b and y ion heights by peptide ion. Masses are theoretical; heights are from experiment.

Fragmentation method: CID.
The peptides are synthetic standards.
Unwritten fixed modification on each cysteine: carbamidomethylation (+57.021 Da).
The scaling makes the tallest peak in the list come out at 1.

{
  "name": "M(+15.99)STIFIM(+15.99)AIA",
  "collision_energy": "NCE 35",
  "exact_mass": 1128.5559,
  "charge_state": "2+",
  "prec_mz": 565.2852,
  "masses": [203.139,235.075,274.176,421.212,449.206,534.296,596.275,681.364,709.359,856.394,927.431,982.528,1040.516],
  "heights": [0.10,0.03,0.05,0.95,0.07,0.39,0.09,0.08,1.00,0.19,0.71,0.02,0.01],
  "ann": ["y2","b2","y3","y4","b4","y5","b5","y6","b6","b7","b8","y9","b9"]
}

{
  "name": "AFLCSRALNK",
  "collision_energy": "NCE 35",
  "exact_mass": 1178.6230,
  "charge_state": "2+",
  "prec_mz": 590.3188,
  "masses": [219.113,261.156,332.197,374.240,403.703,424.724,445.277,460.245,481.266,492.228,517.266,554.800,579.260,601.378,688.410,735.361,806.398,848.441,919.482,961.525,1033.525,1108.593],
  "heights": [0.35,0.29,0.14,0.05,0.01,0.19,0.15,0.07,1.00,0.04,0.10,0.34,0.04,0.10,0.41,0.20,0.19,0.77,0.98,0.49,0.65,0.01],
  "ann": ["b2","y2","b3","y3","b7(2+)","y7(2+)","y4","b8(2+)","y8(2+)","b4","b9(2+)","y9(2+)","b5","y5","y6","b6","b7","y7","b8","y8","b9","y9"]
}

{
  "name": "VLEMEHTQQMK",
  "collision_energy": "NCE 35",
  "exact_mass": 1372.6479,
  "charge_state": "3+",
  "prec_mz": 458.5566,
  "masses": [147.113,213.160,278.153,318.163,342.202,370.176,386.692,406.212,420.700,451.213,473.243,516.734,534.270,548.758,581.255,602.285,635.318,637.797,739.344,772.377,840.392,901.420,1032.460,1096.509,1161.503],
  "heights": [0.01,0.13,0.01,0.01,0.02,0.01,0.01,0.01,0.01,0.01,0.01,0.07,0.01,0.01,1.00,0.01,0.01,0.35,0.01,0.01,0.01,0.01,0.01,0.01,0.01],
  "ann": ["y1","b2","y2","y5(2+)","b3","b6(2+)","y6(2+)","y3","b7(2+)","y7(2+)","b4","y8(2+)","y4","b9(2+)","y9(2+)","b5","y5","y10(2+)","b6","y6","b7","y7","y8","b9","y9"]
}

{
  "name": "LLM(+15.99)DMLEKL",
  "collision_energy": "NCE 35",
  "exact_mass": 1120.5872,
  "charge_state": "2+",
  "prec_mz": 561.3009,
  "masses": [227.175,260.197,317.186,374.211,389.239,448.217,489.238,495.754,502.324,504.759,620.278,633.364,733.362,748.391,862.405,895.426,990.500,1008.510],
  "heights": [0.19,0.24,0.01,0.06,0.14,0.22,0.08,0.54,0.15,0.31,0.13,0.11,0.21,0.32,0.58,1.00,0.24,0.08],
  "ann": ["b2","y2","y5(2+)","b3","y3","y7(2+)","b4","b8(2+)","y4","y8(2+)","b5","y5","b6","y6","b7","y7","b8","y8"]
}

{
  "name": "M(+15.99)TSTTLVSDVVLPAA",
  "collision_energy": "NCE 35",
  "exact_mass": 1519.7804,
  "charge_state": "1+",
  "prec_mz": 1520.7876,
  "masses": [470.297,569.366,651.302,684.393,750.370,771.425,837.402,870.493,952.429,983.577,1051.498,1084.625,1150.566,1185.672,1263.650,1272.705,1360.703,1373.752,1431.740],
  "heights": [0.01,0.01,0.01,0.01,0.03,0.01,0.01,0.01,0.05,0.01,0.14,0.01,0.30,0.01,1.00,0.01,0.03,0.01,0.17],
  "ann": ["y5","y6","b6","y7","b7","y8","b8","y9","b9","y10","b10","y11","b11","y12","b12","y13","b13","y14","b14"]
}

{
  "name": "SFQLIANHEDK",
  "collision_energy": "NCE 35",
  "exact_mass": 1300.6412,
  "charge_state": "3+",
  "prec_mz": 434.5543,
  "masses": [147.113,196.095,235.108,262.140,321.646,357.164,363.166,391.182,413.706,456.240,470.248,476.250,520.762,528.241,534.278,589.334,607.812,642.284,660.372,713.321,826.405,939.489],
  "heights": [0.08,0.01,0.19,0.06,0.03,0.31,0.05,0.05,0.22,0.01,0.38,0.04,0.21,0.02,1.00,0.03,0.10,0.03,0.01,0.03,0.02,0.01],
  "ann": ["y1","y3(2+)","b2","y2","y5(2+)","y6(2+)","b3","y3","y7(2+)","b8(2+)","y8(2+)","b4","b9(2+)","y4","y9(2+)","b5","y10(2+)","y5","b6","y6","y7","y8"]
}

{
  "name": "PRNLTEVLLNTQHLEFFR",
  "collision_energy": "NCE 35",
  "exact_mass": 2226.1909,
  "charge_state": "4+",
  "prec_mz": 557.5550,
  "masses": [175.119,235.132,241.148,254.161,283.485,291.672,322.187,326.171,356.193,356.195,359.854,368.204,397.868,405.727,424.724,435.563,462.269,469.256,473.258,481.288,488.754,506.279,506.281,518.811,539.277,549.295,575.833,582.336,596.299,598.298,620.672,626.356,636.011,652.841,658.686,690.386,709.383,710.720,711.378,711.382,758.915,758.917,810.447,815.457,848.441,879.979,923.531,930.504,953.513,976.500,987.526,1027.047,1036.615,1065.576,1077.548,1191.591],
  "heights": [0.01,0.01,0.01,0.01,0.01,0.05,0.01,0.01,0.12,0.12,0.01,0.01,0.01,0.24,0.02,0.04,0.56,0.05,0.15,0.04,0.05,0.16,0.16,0.32,0.23,0.07,0.04,0.05,0.39,0.03,0.01,0.04,0.02,1.00,0.08,0.02,0.58,0.12,0.20,0.20,0.17,0.17,0.17,0.02,0.01,0.01,0.07,0.01,0.01,0.01,0.01,0.01,0.01,0.01,0.01,0.01],
  "ann": ["y1","y3(2+)","b4(2+)","b2","y6(3+)","b5(2+)","y2","y7(3+)","b6(2+)","y5(2+)","y8(3+)","b3","y9(3+)","b7(2+)","y6(2+)","y10(3+)","b8(2+)","y3","y11(3+)","b4","y7(2+)","b13(3+)","y12(3+)","b9(2+)","y8(2+)","y13(3+)","b10(2+)","b5","y9(2+)","y4","y15(3+)","b11(2+)","b16(3+)","y10(2+)","y16(3+)","b12(2+)","y11(2+)","y17(3+)","b6","y5","b13(2+)","y12(2+)","b7","b14(2+)","y6","b15(2+)","b8","y15(2+)","b16(2+)","y7","y16(2+)","b17(2+)","b9","y17(2+)","y8","y9"]
}

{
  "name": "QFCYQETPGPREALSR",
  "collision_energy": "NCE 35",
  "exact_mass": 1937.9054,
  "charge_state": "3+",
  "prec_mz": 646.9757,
  "masses": [188.121,262.151,276.134,288.161,366.212,375.235,414.738,436.165,443.249,446.272,491.775,542.299,599.228,606.820,670.849,727.287,731.416,752.381,782.846,828.469,832.396,839.388,856.329,882.904,885.490,957.377,1054.430,1083.591],
  "heights": [0.01,0.01,0.05,0.01,0.01,0.01,0.03,0.02,0.05,0.01,0.89,1.00,0.04,0.51,0.76,0.01,0.01,0.72,0.01,0.01,0.56,0.20,0.03,0.01,0.01,0.02,0.01,0.01],
  "ann": ["y3(2+)","y2","b2","y5(2+)","y6(2+)","y3","y7(2+)","b3","y8(2+)","y4","y9(2+)","y10(2+)","b4","y11(2+)","y12(2+)","b5","y6","y13(2+)","b13(2+)","y7","y14(2+)","b14(2+)","b6","b15(2+)","y8","b7","b8","y10"]
}

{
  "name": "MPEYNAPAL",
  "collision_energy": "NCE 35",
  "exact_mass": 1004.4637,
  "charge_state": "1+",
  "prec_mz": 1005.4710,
  "masses": [300.192,358.143,371.229,485.272,521.206,635.249,648.335,706.286,777.378,803.339,874.376,874.430],
  "heights": [0.04,0.03,0.03,0.02,0.04,0.14,0.04,1.00,0.01,0.03,0.20,0.20],
  "ann": ["y3","b3","y4","y5","b4","b5","y6","b6","y7","b7","b8","y8"]
}

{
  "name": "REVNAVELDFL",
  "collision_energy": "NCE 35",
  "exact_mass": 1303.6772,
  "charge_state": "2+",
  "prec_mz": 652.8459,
  "masses": [279.170,286.151,335.188,385.219,394.197,399.709,456.251,499.262,507.281,513.764,570.299,587.299,636.324,669.368,735.392,798.410,806.429,911.495,920.472,1019.541,1026.521,1173.590],
  "heights": [0.19,0.01,0.01,0.03,0.08,0.07,0.10,0.05,0.17,0.71,0.12,1.00,0.31,0.41,0.06,0.34,0.02,0.28,0.02,0.01,0.62,0.05],
  "ann": ["y2","b2","b6(2+)","b3","y3","b7(2+)","b8(2+)","b4","y4","b9(2+)","b5","b10(2+)","y5","b6","y6","b7","y7","b8","y8","y9","b9","b10"]
}

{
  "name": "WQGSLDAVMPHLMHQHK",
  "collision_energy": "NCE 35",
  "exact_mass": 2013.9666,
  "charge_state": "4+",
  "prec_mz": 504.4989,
  "masses": [147.113,227.448,265.143,275.148,284.172,310.829,315.145,340.668,343.180,372.167,386.860,397.211,412.230,419.883,443.562,459.199,465.740,481.904,514.266,519.599,535.255,548.610,549.289,567.617,572.283,579.787,610.303,611.787,623.628,629.321,664.839,668.329,680.330,687.310,722.353,758.347,778.895,793.414,802.379,822.411,857.415,866.408,930.473,988.456,1027.525],
  "heights": [0.01,0.01,0.01,0.01,0.01,0.01,0.10,0.01,0.05,0.01,0.14,0.01,0.02,0.11,0.18,0.04,0.11,0.12,0.89,0.03,0.01,0.01,0.02,0.26,0.08,1.00,0.04,0.01,0.04,0.58,0.38,0.01,0.01,0.19,0.24,0.21,0.02,0.02,0.01,0.01,0.18,0.01,0.01,0.01,0.01],
  "ann": ["y1","y5(3+)","y6(3+)","y4(2+)","y2","y7(3+)","b2","y5(2+)","y8(3+)","b3","y9(3+)","y6(2+)","y3","y10(3+)","y11(3+)","b4","y7(2+)","y12(3+)","y8(2+)","y13(3+)","b14(3+)","y14(3+)","y4","y15(3+)","b5","y9(2+)","y16(3+)","b11(2+)","b16(3+)","y10(2+)","y11(2+)","b12(2+)","y5","b6","y12(2+)","b7","y13(2+)","y6","b14(2+)","y14(2+)","b8","b15(2+)","y7","b9","y8"]
}

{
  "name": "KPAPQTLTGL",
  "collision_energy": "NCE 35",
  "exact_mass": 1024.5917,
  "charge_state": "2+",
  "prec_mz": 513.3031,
  "masses": [189.123,226.155,290.171,297.192,312.179,368.721,394.245,403.255,419.245,447.756,504.303,522.303,623.351,632.361,729.414,736.435,800.451,837.483,894.504,897.504],
  "heights": [0.36,0.35,0.52,0.37,0.01,0.01,0.05,0.11,0.11,0.37,0.60,0.20,0.18,0.02,0.47,1.00,0.38,0.96,0.28,0.01],
  "ann": ["y2","b2","y3","b3","b6(2+)","b7(2+)","b4","y4","b8(2+)","b9(2+)","y5","b5","b6","y6","y7","b7","y8","b8","b9","y9"]
}